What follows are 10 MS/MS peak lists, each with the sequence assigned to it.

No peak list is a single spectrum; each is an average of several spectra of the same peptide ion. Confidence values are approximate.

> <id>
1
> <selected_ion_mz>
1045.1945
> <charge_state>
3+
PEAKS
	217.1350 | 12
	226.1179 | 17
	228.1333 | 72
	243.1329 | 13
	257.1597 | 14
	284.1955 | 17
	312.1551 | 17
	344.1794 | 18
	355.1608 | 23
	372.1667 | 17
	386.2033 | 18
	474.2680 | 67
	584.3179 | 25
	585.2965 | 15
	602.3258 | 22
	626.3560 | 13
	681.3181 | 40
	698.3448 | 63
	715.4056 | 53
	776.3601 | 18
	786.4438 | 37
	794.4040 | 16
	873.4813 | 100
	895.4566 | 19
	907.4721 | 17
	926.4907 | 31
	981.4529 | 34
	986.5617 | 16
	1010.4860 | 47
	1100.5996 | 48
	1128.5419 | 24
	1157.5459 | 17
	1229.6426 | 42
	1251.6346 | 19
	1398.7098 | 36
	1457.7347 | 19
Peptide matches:
1. VQLDN(+0.98)QPVDFTSFLADLENLSALQAQQK: fairly high
Matched intensity: 64%
Ion assignments:
474.2680  y4
602.3258  y5
715.4056  y6
786.4438  y7
873.4813  y8
986.5617  y9
1100.5996  y10
1229.6426  y11
1457.7347  y13
228.1333  b2
895.4566  b8
1010.4860  b9
1157.5459  b10
257.1597  y2-H2O
386.2033  y3-NH3
585.2965  y5-NH3
681.3181  b6-H2O
226.1179  internal-QP
243.1329  internal-LE
312.1551  internal-PVD

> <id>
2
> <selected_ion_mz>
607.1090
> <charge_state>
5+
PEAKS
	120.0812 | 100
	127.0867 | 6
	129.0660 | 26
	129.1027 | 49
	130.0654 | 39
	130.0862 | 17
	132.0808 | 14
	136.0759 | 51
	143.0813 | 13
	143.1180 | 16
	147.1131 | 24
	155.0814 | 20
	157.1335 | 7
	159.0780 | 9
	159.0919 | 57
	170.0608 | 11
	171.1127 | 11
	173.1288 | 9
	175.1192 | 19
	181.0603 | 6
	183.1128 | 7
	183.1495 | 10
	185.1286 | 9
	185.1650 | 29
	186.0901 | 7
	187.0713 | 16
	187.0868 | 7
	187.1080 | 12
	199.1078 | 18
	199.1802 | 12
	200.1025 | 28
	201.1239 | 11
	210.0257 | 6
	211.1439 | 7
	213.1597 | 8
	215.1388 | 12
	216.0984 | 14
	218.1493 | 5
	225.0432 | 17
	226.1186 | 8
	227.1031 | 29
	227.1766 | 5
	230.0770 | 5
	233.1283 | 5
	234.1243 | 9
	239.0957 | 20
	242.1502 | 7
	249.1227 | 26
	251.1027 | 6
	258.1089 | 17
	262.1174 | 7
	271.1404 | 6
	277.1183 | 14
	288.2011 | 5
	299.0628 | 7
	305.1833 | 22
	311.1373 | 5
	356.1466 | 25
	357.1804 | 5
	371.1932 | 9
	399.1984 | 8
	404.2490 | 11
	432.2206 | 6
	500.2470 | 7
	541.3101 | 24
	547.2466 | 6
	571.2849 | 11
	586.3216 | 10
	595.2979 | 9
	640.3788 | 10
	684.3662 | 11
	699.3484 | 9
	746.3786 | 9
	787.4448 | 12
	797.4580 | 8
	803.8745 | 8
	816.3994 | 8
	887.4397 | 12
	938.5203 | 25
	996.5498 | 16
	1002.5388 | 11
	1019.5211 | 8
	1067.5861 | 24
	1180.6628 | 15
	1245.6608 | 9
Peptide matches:
1. VKNELSQYGILPEEWGGESQFVHVSAK: fairly high
Matched intensity: 35%
Ion assignments:
147.1131  y1
218.1493  y2
305.1833  y3
404.2490  y4
541.3101  y5
640.3788  y6
787.4448  y7
1002.5388  y9
1019.5211  b9
129.1027  y1-H2O
130.0862  y1-NH3
201.1239  y2-NH3
211.1439  b2-NH3
356.1466  internal-PEE
357.1804  internal-NEL
120.0812  immonium F
136.0759  immonium Y
159.0919  immonium W

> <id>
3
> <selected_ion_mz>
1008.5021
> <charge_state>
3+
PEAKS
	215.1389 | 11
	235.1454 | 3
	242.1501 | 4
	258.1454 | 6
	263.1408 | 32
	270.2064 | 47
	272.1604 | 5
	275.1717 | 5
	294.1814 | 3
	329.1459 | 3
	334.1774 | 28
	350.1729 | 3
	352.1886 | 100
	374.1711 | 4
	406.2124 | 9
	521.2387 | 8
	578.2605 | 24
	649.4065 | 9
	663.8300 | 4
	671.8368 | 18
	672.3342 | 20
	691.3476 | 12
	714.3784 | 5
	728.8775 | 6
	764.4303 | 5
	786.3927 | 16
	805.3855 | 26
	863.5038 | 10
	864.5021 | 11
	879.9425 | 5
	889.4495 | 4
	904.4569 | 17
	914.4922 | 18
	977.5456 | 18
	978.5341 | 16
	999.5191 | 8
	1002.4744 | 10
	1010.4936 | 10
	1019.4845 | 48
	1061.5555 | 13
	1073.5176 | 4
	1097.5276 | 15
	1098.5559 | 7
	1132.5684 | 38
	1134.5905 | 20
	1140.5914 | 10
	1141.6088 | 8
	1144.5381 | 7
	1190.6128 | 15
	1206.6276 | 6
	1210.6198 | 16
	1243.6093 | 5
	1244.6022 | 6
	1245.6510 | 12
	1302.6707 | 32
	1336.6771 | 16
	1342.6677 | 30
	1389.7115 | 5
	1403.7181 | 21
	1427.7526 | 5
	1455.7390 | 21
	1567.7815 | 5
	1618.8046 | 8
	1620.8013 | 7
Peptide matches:
1. VSLIHVDVN(+0.98)YSDLYTGLIDVN(+0.98)LGDMQK: high
Matched intensity: 19%
Ion assignments:
275.1717  y2
406.2124  y3
521.2387  y4
578.2605  y5
691.3476  y6
1567.7815  y14
649.4065  b6
764.4303  b7
863.5038  b8
978.5341  b9
1141.6088  b10
672.3342  b12++
728.8775  b13++
889.4495  b16++
258.1454  y2-NH3
1210.6198  b11-H2O
663.8300  b12-NH3++
1243.6093  b23-NH3++

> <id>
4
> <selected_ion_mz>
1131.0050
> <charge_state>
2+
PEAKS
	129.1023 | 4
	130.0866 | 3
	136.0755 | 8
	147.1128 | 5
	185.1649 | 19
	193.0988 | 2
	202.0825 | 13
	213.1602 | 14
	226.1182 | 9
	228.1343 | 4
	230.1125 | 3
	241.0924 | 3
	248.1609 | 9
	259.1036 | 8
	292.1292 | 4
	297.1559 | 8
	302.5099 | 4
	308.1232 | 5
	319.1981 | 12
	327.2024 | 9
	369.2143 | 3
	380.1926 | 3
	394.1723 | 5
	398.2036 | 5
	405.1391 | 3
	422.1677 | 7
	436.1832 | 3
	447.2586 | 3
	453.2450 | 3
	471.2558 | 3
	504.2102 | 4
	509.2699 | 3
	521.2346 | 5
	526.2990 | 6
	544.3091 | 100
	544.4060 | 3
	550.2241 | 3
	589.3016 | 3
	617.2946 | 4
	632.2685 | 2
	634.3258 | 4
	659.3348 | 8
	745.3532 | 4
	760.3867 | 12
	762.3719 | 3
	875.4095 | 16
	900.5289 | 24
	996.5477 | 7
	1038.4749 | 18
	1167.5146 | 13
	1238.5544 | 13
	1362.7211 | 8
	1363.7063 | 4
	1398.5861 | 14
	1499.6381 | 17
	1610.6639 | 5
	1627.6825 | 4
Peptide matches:
1. VINSGYQTC(+57.02)AEYDTDPQATK: high
Matched intensity: 82%
Ion assignments:
147.1128  y1
248.1609  y2
319.1981  y3
447.2586  y4
544.3091  y5
659.3348  y6
760.3867  y7
875.4095  y8
1038.4749  y9
1167.5146  y10
1238.5544  y11
1398.5861  y12
1499.6381  y13
1627.6825  y14
213.1602  b2
327.2024  b3
471.2558  b5
634.3258  b6
762.3719  b7
129.1023  y1-H2O
130.0866  y1-NH3
526.2990  y5-H2O
1610.6639  y14-NH3
453.2450  b5-H2O
617.2946  b6-NH3
745.3532  b7-NH3
185.1649  a2
202.0825  internal-NS
226.1182  internal-PQ
228.1343  internal-IN
230.1125  internal-QT
241.0924  internal-NSG-H2O
259.1036  internal-NSG
292.1292  internal-YQ
297.1559  internal-PQA
308.1232  internal-SGY
398.2036  internal-PQAT
422.1677  internal-NSGY
436.1832  internal-SGYQ
136.0755  immonium Y

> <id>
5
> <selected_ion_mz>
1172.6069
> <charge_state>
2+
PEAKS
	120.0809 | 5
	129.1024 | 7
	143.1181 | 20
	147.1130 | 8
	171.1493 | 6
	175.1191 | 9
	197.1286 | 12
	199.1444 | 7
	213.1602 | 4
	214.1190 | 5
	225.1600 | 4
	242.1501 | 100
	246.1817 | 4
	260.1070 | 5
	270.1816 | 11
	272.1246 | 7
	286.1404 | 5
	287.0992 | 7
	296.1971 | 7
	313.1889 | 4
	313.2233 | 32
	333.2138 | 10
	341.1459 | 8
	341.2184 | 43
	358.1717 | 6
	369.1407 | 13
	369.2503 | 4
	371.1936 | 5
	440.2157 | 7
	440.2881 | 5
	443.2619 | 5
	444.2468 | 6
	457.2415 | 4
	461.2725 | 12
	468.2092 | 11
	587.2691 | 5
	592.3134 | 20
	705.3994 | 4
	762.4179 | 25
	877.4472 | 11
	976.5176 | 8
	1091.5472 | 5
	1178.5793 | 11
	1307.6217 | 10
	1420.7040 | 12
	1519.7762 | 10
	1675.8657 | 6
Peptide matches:
1. VAAVVNN(+0.98)GVVLESDVDGLMQSVK: fairly high
2. VAAVVN(+0.98)NGVVLESDVDGLMQSVK: very low
The site of the modification is ambiguous.
Matched intensity: 83%
Ion assignments for the first candidate:
147.1130  y1
246.1817  y2
333.2138  y3
461.2725  y4
592.3134  y5
705.3994  y6
762.4179  y7
877.4472  y8
976.5176  y9
1091.5472  y10
1178.5793  y11
1307.6217  y12
1420.7040  y13
1519.7762  y14
1675.8657  y16
242.1501  b3
341.2184  b4
440.2881  b5
129.1024  y1-H2O
443.2619  y4-H2O
444.2468  y4-NH3
143.1181  a2
313.2233  a4
171.1493  internal-VV-CO
199.1444  internal-VV
213.1602  internal-VL
214.1190  internal-VN
260.1070  internal-MQ
270.1816  internal-AVV
272.1246  internal-N(+0.98)GV
286.1404  internal-DGL
287.0992  internal-NN(+0.98)G
313.1889  internal-VVN
369.2503  internal-GVVL
371.1936  internal-N(+0.98)GVV

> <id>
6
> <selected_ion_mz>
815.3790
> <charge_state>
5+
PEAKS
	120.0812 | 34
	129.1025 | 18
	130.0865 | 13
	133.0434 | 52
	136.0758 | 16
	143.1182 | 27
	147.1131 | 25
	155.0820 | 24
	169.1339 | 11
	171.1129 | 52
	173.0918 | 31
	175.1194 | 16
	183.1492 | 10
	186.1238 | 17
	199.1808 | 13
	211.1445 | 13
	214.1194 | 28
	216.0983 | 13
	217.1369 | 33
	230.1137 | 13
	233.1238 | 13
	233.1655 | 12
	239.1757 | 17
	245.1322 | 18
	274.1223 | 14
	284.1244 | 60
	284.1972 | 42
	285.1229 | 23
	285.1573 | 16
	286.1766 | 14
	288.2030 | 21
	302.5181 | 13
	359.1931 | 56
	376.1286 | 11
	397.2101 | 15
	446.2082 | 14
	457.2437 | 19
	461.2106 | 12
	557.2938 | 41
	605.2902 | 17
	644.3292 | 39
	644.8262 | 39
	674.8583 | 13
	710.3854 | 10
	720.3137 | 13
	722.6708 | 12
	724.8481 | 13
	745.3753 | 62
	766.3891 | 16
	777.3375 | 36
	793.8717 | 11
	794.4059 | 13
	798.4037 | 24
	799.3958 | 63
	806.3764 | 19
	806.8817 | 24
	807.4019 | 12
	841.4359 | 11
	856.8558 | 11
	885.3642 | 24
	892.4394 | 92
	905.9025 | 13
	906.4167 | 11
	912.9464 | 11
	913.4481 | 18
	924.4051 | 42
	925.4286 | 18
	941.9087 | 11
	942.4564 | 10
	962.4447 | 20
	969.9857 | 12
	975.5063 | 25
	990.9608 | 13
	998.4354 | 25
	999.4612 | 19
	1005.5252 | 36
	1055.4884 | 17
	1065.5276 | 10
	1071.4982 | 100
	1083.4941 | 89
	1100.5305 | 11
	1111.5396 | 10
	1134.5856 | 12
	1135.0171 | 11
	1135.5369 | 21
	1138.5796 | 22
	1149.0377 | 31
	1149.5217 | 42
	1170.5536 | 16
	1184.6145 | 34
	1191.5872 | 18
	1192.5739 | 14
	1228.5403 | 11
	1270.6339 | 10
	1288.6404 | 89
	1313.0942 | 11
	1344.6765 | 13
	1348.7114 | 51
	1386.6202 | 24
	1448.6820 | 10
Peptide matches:
1. VALLSGGGSGHEPMHC(+57.02)GYIGQGMLSGAC(+57.02)PGEIFTSPTPDK: fairly high
Matched intensity: 49%
Ion assignments:
147.1131  y1
359.1931  y3
557.2938  y5
644.3292  y6
745.3753  y7
892.4394  y8
1005.5252  y9
1134.5856  y10
1191.5872  y11
1288.6404  y12
644.8262  y12++
1448.6820  y13
724.8481  y13++
171.1129  b2
284.1972  b3
1065.5276  b12
905.9025  b18++
962.4447  b19++
990.9608  b20++
1083.4941  b22++
722.6708  b22+++
1149.0377  b23++
1313.0942  b27++
129.1025  y1-H2O
130.0865  y1-NH3
1270.6339  y12-H2O
143.1182  a2
216.0983  internal-SGA
284.1244  internal-PGE
376.1286  internal-SGAC(+57.02)
397.2101  internal-PGEI
120.0812  immonium F
133.0434  immonium C(cam)
136.0758  immonium Y
285.1229  internal-PGE isotope
906.4167  b18++ isotope
1149.5217  b23++ isotope
1192.5739  y11 isotope

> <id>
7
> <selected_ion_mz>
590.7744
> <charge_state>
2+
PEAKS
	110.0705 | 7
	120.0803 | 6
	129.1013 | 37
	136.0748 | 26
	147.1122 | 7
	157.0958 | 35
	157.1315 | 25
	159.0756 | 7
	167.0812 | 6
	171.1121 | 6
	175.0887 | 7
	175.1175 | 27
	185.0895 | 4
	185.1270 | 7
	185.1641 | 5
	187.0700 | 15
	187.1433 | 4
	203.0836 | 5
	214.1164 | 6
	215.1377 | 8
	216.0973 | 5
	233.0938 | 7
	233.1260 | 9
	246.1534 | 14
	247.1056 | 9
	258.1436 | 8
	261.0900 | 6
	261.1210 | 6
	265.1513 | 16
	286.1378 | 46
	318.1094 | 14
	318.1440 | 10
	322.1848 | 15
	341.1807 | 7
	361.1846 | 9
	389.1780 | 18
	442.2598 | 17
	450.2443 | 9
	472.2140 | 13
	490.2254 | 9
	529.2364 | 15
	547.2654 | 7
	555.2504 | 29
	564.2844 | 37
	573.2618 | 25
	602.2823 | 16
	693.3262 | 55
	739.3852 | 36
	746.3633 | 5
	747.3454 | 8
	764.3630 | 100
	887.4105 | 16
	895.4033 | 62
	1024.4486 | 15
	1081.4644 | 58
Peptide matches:
1. VGEMAENQFR: high
Matched intensity: 58%
Ion assignments:
175.1175  y1
322.1848  y2
450.2443  y3
564.2844  y4
693.3262  y5
764.3630  y6
895.4033  y7
1024.4486  y8
1081.4644  y9
157.0958  b2
286.1378  b3
129.1013  a2
258.1436  a3
159.0756  internal-GE-CO
175.0887  internal-MA-CO
187.0700  internal-GE
203.0836  internal-MA
233.0938  internal-EM-CO
261.0900  internal-EM
318.1094  internal-GEM
120.0803  immonium F

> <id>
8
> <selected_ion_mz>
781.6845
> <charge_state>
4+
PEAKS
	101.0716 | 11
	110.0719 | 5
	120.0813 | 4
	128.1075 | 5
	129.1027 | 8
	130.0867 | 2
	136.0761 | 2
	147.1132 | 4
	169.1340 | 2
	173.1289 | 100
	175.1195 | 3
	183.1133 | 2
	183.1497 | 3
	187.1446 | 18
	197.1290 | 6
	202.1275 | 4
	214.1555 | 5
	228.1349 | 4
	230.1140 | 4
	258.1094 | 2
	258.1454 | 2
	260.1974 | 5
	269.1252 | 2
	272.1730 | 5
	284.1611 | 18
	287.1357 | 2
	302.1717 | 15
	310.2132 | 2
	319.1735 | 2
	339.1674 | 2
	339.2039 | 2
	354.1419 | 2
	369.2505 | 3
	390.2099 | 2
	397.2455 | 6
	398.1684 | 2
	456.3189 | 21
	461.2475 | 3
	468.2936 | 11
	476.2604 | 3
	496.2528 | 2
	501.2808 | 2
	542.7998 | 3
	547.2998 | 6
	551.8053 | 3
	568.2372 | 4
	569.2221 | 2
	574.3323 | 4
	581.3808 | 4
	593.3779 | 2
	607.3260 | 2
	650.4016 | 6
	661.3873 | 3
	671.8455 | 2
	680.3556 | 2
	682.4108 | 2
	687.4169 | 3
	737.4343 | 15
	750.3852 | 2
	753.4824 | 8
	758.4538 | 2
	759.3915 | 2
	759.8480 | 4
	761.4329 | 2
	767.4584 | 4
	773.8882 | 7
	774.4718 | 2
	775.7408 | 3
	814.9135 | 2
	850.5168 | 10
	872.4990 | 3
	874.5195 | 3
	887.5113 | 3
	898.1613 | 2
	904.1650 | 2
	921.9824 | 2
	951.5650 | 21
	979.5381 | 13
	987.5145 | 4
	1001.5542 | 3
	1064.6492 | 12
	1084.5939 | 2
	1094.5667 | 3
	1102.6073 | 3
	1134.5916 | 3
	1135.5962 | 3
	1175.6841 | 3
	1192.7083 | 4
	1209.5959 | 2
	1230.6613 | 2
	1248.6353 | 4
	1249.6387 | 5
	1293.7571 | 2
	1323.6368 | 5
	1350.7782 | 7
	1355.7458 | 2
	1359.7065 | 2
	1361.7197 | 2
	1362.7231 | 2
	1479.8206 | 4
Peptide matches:
1. TVTLPLGAHAILNNTQEGTQLTISGHPVLK: high
Matched intensity: 59%
Ion assignments:
147.1132  y1
260.1974  y2
456.3189  y4
593.3779  y5
650.4016  y6
737.4343  y7
850.5168  y8
951.5650  y9
1064.6492  y10
1192.7083  y11
1293.7571  y12
1350.7782  y13
1479.8206  y14
302.1717  b3
682.4108  b7
129.1027  y1-H2O
130.0867  y1-NH3
1175.6841  y11-NH3
183.1133  b2-H2O
284.1611  b3-H2O
397.2455  b4-H2O
872.4990  b9-H2O
173.1289  a2
169.1340  internal-PV-CO
197.1290  internal-PV
228.1349  internal-LN
230.1140  internal-TQ
258.1094  internal-QE
258.1454  internal-ISG
269.1252  internal-GTQ-H2O
287.1357  internal-GTQ
310.2132  internal-PVL
339.2039  internal-PLGA
476.2604  internal-PLGAH
547.2998  internal-PLGAHA
101.0716  immonium Q
110.0719  immonium H

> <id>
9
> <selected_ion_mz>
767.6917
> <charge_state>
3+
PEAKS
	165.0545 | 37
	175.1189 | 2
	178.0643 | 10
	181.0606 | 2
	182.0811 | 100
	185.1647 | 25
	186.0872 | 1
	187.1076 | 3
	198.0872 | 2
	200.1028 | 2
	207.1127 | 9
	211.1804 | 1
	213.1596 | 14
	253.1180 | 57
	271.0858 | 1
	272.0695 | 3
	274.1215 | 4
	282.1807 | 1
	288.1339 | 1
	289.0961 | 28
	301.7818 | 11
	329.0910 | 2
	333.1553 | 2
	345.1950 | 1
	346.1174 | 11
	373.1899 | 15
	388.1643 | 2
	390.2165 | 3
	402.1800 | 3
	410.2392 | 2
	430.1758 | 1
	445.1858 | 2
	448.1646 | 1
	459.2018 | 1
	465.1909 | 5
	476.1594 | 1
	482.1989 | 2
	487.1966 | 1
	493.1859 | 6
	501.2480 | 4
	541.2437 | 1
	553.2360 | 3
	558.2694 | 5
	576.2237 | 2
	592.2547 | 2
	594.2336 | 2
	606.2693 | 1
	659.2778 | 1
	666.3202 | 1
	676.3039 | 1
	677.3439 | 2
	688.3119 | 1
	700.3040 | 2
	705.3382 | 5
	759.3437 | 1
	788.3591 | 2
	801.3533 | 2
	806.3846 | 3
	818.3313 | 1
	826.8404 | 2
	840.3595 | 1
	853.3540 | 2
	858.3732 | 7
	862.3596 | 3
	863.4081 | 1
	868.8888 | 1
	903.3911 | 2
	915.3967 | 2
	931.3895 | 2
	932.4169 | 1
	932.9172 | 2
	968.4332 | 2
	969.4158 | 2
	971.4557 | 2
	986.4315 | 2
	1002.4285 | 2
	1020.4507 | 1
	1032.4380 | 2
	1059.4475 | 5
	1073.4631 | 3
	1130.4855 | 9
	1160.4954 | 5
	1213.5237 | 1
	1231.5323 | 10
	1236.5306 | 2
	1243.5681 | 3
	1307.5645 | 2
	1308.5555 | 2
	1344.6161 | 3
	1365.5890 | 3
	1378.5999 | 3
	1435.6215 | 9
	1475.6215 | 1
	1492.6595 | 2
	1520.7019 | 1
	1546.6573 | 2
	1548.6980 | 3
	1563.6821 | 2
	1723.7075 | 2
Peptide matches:
1. VIC(+57.02)QGFTGSQGTFHSEQAIAY: high
Matched intensity: 57%
Ion assignments:
182.0811  y1
253.1180  y2
213.1596  b2
373.1899  b3
501.2480  b4
558.2694  b5
705.3382  b6
806.3846  b7
863.4081  b8
1520.7019  b14
868.8888  b16++
932.9172  b17++
968.4332  b18++
541.2437  b5-NH3
688.3119  b6-NH3
185.1647  a2
345.1950  a3
677.3439  a6
186.0872  internal-QG
200.1028  internal-QA
274.1215  internal-IC(+57.02)
289.0961  internal-C(+57.02)Q
333.1553  internal-QGF
346.1174  internal-C(+57.02)QG
402.1800  internal-IC(+57.02)Q
459.2018  internal-IC(+57.02)QG
482.1989  internal-HSEQ
493.1859  internal-C(+57.02)QGF

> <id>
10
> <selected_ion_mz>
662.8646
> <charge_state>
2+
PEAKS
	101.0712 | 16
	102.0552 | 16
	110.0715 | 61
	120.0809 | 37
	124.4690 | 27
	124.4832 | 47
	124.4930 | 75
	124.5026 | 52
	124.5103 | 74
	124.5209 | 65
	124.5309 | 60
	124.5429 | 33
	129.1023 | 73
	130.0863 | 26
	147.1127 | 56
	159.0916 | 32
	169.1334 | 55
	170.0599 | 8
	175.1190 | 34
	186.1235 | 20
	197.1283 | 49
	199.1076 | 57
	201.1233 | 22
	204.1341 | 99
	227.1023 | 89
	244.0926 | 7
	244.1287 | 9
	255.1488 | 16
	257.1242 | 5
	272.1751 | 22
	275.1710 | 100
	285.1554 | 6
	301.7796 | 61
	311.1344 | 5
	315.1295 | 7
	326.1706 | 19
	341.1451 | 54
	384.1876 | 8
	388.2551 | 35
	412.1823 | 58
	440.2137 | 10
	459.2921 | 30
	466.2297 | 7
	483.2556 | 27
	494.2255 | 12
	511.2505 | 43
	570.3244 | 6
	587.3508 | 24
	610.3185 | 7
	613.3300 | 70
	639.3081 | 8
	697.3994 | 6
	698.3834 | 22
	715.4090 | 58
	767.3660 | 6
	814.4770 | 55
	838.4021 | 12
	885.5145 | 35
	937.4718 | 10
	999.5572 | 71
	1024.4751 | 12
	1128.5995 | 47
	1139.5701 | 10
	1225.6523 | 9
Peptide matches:
1. VPENAVQQALAGK: high
Matched intensity: 63%
Ion assignments:
147.1127  y1
204.1341  y2
275.1710  y3
388.2551  y4
459.2921  y5
587.3508  y6
715.4090  y7
814.4770  y8
885.5145  y9
999.5572  y10
1128.5995  y11
1225.6523  y12
613.3300  y12++
197.1283  b2
326.1706  b3
440.2137  b4
511.2505  b5
610.3185  b6
937.4718  b9
129.1023  y1-H2O
130.0863  y1-NH3
186.1235  y2-H2O
570.3244  y6-NH3
698.3834  y7-NH3
494.2255  b5-NH3
169.1334  a2
483.2556  a5
199.1076  internal-PE-CO
227.1023  internal-PE
244.0926  internal-EN
257.1242  internal-QQ
285.1554  internal-NAV
315.1295  internal-ENA
341.1451  internal-PEN
412.1823  internal-PENA
639.3081  internal-PENAVQ
101.0712  immonium Q
102.0552  immonium E

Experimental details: The specimen is from Escherichia coli. Frag. method: HCD.